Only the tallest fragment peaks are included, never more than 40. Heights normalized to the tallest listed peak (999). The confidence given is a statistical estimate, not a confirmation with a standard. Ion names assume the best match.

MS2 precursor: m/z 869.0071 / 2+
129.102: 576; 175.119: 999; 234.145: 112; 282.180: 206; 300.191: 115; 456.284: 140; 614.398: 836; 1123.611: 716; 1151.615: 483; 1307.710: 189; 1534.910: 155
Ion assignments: {"y_1 +R": 175.119, "y_5": 614.398, "b_3 +ISV": 300.191, "b_11": 1123.611, "y_10-17": 1151.615, "y_12-17": 1307.710, "b_3-18": 282.180}
Ranking: {"ISVIGVGPERDQVIVR": "60%"}
Precursor neutral mass: 1736.000 Da

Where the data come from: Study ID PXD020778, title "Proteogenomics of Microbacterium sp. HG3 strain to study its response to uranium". The sample under study is from Microbacterium sp. The sample: strain: HG3. Protease: trypsin. Instrument of acquisition: Q Exactive HF.